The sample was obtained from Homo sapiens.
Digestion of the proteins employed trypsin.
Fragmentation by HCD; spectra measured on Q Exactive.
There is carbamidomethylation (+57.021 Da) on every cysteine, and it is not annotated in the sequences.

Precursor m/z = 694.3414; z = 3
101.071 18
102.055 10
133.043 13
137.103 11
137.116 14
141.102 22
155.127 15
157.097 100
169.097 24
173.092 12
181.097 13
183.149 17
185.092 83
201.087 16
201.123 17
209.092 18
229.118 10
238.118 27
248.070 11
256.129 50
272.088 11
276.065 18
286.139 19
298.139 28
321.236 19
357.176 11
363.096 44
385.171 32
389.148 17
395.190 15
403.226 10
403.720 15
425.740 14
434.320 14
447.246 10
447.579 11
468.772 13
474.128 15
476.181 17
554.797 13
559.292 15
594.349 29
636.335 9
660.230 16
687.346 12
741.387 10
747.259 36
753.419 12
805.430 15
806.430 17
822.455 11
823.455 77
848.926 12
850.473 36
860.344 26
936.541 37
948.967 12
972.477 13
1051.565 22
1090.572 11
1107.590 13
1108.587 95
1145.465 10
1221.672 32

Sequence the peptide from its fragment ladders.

Neutral precursor mass: 2080.002 Da, from m/z 694.3414 at charge 3+.

y ladder from the C-terminus, baseline water + proton = 19.018:
y1 155.127: +136.109 = K(+8.01)
y2 321.236: +166.109 = R(+10.01)
y3 434.320: +113.084 = L/I
y4 594.349: +160.029 = C(+57.02)
y6 823.455: +229.106 = maybe Q + T; order not shown
y7 936.541: +113.086 = L/I
y8 1051.565: +115.024 = D
y9 1108.587: +57.022 = G
y10 1221.672: +113.085 = L/I
Last y -> MH+ (whole peptide): 859.34 = an open gap

b series, reading in from the N-terminus, initial value a proton (1.007):
b2 185.092: +184.085 = maybe P + S; order not shown
b3 256.129: +71.037 = A
b4 385.171: +129.042 = E
b 747.259: +362.088 = an open gap
b 860.344: +113.085 = L/I
b 1145.465: +285.121 = an open gap

Reading, N- to C-terminus: (184.085 Da)AE(362.088 Da)LLGDL(229.106 Da)CLR[Label:13C(6)15N(4)]K[Label:13C(6)15N(2)] (unresolved stretches are given as masses). Mass does not tell L from I, so L stands for either.

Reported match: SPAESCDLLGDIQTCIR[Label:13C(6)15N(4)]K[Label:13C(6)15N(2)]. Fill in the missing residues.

184.085: SP, 184.085 by calculation
362.088: SC[Carbamidomethyl]D, 362.090 by calculation
229.106: QT, 229.106 by calculation
The peptide's calculated mass is 2080.005 Da.

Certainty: 99%
Marked peaks:
imm. Q 101.071
imm. E 102.055
imm. C(cam) 133.043
y1-H2O 137.116
internal PA-CO 141.102
y1 155.127
a2 157.097
internal PA 169.097
internal AE-CO 173.092
b2 185.092
internal AE 201.087
internal DL-CO 201.123
internal DL 229.118
b3-H2O 238.118
internal SC 248.070
b3 256.129
internal CD 276.065
internal LGD 286.139
internal PAE 298.139
y2 321.236
a4 357.176
internal SCD 363.096
b4 385.171
internal CDL 389.148
y6-H2O²⁺ 403.226
y6-NH3²⁺ 403.720
y3 434.320
y7²⁺ 468.772
internal SCDL 476.181
y9²⁺ 554.797
y4 594.349
internal PAESCD 660.230
b7 747.259
y6-NH3 806.430
y6 823.455
y14²⁺ 848.926
b8 860.344
y7 936.541
y16²⁺ 948.967
y8 1051.565
y9-H2O 1090.572
y9 1108.587
b11 1145.465
y10 1221.672